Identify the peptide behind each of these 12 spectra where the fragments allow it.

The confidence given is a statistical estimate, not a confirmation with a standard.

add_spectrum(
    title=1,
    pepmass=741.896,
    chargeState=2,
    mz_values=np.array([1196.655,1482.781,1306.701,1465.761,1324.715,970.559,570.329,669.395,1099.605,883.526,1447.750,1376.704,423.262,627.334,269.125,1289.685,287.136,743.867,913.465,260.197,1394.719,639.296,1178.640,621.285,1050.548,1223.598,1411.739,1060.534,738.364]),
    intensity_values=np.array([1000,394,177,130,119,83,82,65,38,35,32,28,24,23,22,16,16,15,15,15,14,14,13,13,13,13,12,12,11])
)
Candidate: ASQPESK[+86.0368]VFYLK
Match confidence: very likely
Calculated monoisotopic mass: 1481.7766 Da | Explained intensity: 89% | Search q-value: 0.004 | Order not fixed by the main ion series: L11-K12
Fragment assignments: 260.20: y2, 423.26: y3, 570.33: y4, 669.40: y5, 883.53: y6, 970.56: y7, 1099.61: y8, 1196.66: y9, 1324.72: y10, 1411.74: y11, 287.14: b3, 913.47: b8, 1060.53: b9, 1223.60: b10, 1178.64: y9-H2O, 1306.70: y10-H2O, 1394.72: y11-NH3, 269.13: b3-H2O, 1482.78: precursor, 627.33: int. PESK[+86.0368]V

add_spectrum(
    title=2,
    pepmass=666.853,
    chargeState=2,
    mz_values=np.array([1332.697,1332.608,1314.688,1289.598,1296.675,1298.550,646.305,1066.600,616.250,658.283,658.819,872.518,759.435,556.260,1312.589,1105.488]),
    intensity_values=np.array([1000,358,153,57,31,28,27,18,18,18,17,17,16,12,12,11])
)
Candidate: EHGHLEK[+86.0368]LQR
Match confidence: long shot
Fragment assignments: 759.44: y5, 872.52: y6, 1066.60: y8, 556.26: b5-H2O, 1332.70: precursor

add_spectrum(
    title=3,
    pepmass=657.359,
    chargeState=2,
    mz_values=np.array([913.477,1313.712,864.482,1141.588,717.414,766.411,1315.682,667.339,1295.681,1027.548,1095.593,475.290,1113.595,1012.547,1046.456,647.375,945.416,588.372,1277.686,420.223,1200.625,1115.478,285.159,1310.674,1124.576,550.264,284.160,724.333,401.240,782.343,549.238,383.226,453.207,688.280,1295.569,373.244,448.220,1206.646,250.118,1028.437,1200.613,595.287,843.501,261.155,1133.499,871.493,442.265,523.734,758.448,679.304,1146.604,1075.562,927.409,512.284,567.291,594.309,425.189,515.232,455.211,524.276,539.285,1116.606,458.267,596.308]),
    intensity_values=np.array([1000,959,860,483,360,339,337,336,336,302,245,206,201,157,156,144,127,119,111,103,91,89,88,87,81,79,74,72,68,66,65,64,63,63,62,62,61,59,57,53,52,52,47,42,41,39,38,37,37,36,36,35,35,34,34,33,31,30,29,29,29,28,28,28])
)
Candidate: LSTVFVK[+86.0368]DYR
Match confidence: very likely
Calculated monoisotopic mass: 1312.7027 Da | Explained intensity: 42% | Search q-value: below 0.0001 | Order not fixed by the main ion series: D8-R10
Fragment assignments: 453.21: y3, 667.34: y4, 766.41: y5, 913.48: y6, 1012.55: y7, 1113.60: y8, 1200.63: y9, 401.24: b4, 647.38: b6, 1095.59: y8-H2O, 284.16: b3-H2O, 383.23: b4-H2O, 843.50: b7-H2O, 373.24: a4, 1313.71: precursor

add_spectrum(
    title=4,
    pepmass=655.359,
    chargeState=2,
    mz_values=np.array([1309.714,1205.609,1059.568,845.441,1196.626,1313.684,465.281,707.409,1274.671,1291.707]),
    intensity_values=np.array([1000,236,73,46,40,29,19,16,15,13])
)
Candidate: LHK[+86.0368]EIPETTR
Match confidence: toss-up
Fragment assignments: 845.44: y7, 1059.57: y8, 1196.63: y9, 465.28: b3, 707.41: b5, 1309.71: precursor

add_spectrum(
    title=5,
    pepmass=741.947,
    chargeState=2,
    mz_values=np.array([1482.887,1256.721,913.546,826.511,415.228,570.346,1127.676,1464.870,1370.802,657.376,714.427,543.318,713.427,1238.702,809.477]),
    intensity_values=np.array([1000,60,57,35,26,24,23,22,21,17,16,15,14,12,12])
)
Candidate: LLEK[+86.0368]SLGLKPGNK
Match confidence: very likely
Calculated monoisotopic mass: 1481.8817 Da | Explained intensity: 96% | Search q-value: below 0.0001 | Order not fixed by the main ion series: G7-L8, P10-K13
Fragment assignments: 415.23: y4, 543.32: y5, 713.43: y7, 826.51: y8, 913.55: y9, 1127.68: y10, 1256.72: y11, 570.35: b4, 657.38: b5, 1238.70: y11-H2O, 809.48: b7-H2O, 1482.89: precursor

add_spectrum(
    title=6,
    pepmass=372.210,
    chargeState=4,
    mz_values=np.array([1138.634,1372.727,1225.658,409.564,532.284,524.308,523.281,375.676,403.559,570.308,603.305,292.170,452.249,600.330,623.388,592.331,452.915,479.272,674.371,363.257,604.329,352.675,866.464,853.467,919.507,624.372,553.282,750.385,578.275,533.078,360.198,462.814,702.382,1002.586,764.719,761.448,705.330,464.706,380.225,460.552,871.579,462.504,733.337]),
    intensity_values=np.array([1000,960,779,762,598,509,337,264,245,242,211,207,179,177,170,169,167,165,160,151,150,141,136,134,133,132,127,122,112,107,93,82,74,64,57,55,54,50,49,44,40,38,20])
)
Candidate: IFSHLQHVK[+86.0368]YK
Match confidence: toss-up
Next best: IFSHLQHVKYK[+86.0368] - long shot
Fragment assignments (best match): 524.31: y3, 623.39: y4, 1138.63: y8, 1225.66: y9, 1372.73: y10, 604.33: y9-H2O^2

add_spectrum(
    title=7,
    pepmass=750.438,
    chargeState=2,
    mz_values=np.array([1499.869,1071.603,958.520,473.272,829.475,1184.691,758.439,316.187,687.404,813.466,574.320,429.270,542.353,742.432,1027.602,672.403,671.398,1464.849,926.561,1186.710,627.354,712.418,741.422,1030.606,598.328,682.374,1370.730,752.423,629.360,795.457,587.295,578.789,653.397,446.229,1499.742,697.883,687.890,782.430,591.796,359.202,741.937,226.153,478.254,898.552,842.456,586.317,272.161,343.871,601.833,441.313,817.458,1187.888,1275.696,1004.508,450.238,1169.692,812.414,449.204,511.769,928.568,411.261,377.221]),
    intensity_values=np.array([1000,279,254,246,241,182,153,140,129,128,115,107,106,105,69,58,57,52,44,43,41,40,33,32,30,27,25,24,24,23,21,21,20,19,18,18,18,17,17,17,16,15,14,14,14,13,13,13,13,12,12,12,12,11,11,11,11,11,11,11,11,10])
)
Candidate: TK[+86.0368]LLEAAITPQTK
Match confidence: very likely
Calculated monoisotopic mass: 1498.8607 Da | Explained intensity: 79% | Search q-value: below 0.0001 | Order not fixed by the main ion series: T1-K2, P10-K13
Fragment assignments: 473.27: y4, 574.32: y5, 687.40: y6, 758.44: y7, 829.48: y8, 958.52: y9, 1071.60: y10, 1184.69: y11, 316.19: b2, 429.27: b3, 542.35: b4, 671.40: b5, 742.43: b6, 813.47: b7, 926.56: b8, 1027.60: b9, 411.26: b3-H2O, 795.46: b7-H2O, 1499.87: precursor

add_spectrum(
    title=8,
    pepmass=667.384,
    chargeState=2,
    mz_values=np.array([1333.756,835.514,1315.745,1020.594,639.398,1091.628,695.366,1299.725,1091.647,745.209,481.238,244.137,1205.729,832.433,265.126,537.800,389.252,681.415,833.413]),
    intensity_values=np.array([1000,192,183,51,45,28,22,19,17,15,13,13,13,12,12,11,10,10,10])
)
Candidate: ELAGQPVHLK[+86.0368]R
Match confidence: very likely
Calculated monoisotopic mass: 1332.7514 Da | Explained intensity: 83% | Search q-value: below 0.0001 | Order not fixed by the main ion series: E1-L2, G4-Q5, P6-V7, K10-R11
Fragment assignments: 389.25: y2, 639.40: y4, 835.51: y6, 1020.59: y8, 1091.63: y9, 695.37: b7, 832.43: b8, 537.80: y9-NH3^2, 481.24: b5-H2O, 1333.76: precursor

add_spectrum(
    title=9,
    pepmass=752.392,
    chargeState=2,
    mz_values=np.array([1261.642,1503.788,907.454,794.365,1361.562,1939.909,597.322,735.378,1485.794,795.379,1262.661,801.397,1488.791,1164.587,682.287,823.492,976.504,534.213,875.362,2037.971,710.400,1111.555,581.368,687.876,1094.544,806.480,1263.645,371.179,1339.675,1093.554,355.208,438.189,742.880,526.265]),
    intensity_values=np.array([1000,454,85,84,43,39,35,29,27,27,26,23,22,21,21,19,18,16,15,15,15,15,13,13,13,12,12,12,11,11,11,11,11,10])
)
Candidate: EIPAK[+58.0055]IIFEDDR
Match confidence: likely
Fragment assignments: 534.21: y4, 794.37: y6, 907.45: y7, 1093.55: y8, 1164.59: y9, 1261.64: y10, 687.88: y11^2, 597.32: b5, 710.40: b6, 823.49: b7, 581.37: int. PAK[+58.0055]II

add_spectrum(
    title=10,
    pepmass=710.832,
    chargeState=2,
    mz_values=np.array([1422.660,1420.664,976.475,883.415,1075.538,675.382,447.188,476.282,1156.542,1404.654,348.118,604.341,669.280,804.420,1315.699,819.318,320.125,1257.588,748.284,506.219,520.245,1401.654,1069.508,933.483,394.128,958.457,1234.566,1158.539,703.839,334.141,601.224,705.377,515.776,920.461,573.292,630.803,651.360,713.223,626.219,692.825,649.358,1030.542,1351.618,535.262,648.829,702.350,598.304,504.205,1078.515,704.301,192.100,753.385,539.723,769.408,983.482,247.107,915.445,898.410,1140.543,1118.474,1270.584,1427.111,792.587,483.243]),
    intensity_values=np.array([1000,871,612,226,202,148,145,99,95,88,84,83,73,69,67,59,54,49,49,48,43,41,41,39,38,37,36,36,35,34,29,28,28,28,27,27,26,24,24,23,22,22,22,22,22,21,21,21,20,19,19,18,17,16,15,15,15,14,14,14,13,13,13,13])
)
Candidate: YTSSVK[+86.0368]YDSER
Match confidence: toss-up
Fragment assignments: 506.22: y4, 669.28: y5, 883.42: y6, 1069.51: y8, 535.26: y8^2, 1156.54: y9, 1257.59: y10, 915.45: b7, 247.11: b2-H2O, 334.14: b3-H2O, 520.25: b5-H2O, 898.41: b7-NH3

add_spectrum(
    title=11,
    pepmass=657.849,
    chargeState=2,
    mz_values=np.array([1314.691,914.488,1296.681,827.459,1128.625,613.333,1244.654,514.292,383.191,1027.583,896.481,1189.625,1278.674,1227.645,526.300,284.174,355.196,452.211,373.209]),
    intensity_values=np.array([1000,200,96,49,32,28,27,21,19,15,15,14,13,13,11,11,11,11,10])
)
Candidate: ADTISK[+86.0368]SELHK
Match confidence: very likely
Calculated monoisotopic mass: 1313.6827 Da | Explained intensity: 88% | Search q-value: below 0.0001 | Order not fixed by the main ion series: A1-D2, E8-L9, H10-K11
Fragment assignments: 284.17: y2, 526.30: y4, 613.33: y5, 827.46: y6, 914.49: y7, 1027.58: y8, 514.29: y8^2, 1128.63: y9, 896.48: y7-H2O, 383.19: b4-H2O, 1314.69: precursor

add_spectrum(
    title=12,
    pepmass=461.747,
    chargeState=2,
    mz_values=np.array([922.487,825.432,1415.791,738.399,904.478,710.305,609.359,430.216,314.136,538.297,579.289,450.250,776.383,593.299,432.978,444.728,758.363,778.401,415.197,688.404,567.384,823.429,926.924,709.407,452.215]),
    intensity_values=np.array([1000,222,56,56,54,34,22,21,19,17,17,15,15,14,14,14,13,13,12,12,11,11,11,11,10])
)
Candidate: PSEK[+86.0368]TFK
Match confidence: very likely
Calculated monoisotopic mass: 921.4807 Da | Explained intensity: 79% | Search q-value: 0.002 | Order not fixed by the main ion series: K4-F6
Fragment assignments: 609.36: y4, 738.40: y5, 825.43: y6, 314.14: b3, 776.38: b6, 758.36: b6-H2O, 922.49: precursor

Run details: The sample originates from Mus musculus. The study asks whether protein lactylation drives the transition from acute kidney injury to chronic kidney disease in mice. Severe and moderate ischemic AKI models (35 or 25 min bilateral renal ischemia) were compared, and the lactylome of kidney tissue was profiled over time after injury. The peptides come from proteins digested with trypsin. The mass spectrometer was timsTOF Pro. Peaks come from MaxQuant's processed lists, in which most multiply charged fragments are given as 1+.